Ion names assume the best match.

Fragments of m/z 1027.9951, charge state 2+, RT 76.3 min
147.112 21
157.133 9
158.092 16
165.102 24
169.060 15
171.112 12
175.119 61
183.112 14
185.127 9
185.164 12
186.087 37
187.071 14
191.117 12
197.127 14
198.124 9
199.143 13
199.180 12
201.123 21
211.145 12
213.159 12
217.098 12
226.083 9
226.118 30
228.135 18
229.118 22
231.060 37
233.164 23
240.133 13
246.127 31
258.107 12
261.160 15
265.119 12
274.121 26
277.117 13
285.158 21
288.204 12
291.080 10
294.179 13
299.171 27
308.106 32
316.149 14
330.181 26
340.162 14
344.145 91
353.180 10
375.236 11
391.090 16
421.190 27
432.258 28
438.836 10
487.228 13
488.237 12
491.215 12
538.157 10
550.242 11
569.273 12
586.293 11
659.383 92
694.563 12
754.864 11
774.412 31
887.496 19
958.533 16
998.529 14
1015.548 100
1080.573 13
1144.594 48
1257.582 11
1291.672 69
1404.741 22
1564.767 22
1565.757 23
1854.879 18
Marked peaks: 175.119 = y1 +R; 288.204 = y2 +L; 375.236 = y3 +S; 432.258 = y4 +G; 659.383 = y6 +NL; 774.412 = y7 +D; 887.496 = y8 +L; 958.533 = y9 +A; 1015.548 = y10 +G; 1144.594 = y11 +E; 1291.672 = y12 +F; 1404.741 = y13 +L; 1564.767 = y14 +C[Carbamidomethyl]; 231.060 = b2 +DD; 344.145 = b3 +I; 491.215 = b4 +F; 158.092 = y1-NH3; 998.529 = y10-NH3; 316.149 = a3; 157.133 = internal AL-CO; 169.060 = internal EG-H2O; 171.112 = internal LG; 183.112 = internal SL-H2O; 185.127 = internal AL; 187.071 = internal EG; 201.123 = internal SL; 228.135 = internal NL; 229.118 = internal DI; 233.164 = internal IF-CO; 246.127 = internal C[Carbamidomethyl]L-CO; 258.107 = internal EGA; 261.160 = internal IF; 274.121 = internal C[Carbamidomethyl]L; 277.117 = internal FE; 285.158 = internal NLG; 308.106 = internal FC[Carbamidomethyl]; 421.190 = internal IFC[Carbamidomethyl]; 1565.757 = y14 13C
Match: DDIFC[Carbamidomethyl]LFEGALDNLGSLR
ID confidence: firm, 99%
Alternatives: none in contention
Modified residues: carbamidomethylation on C5
Elemental formula: C90H139N23O30S
Calculated mass: 2053.9779 Da
Matched intensity: 68%
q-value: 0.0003
Neutral mass: 2053.976 Da

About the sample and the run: The sample was digested using trypsin. Dissociation method: HCD.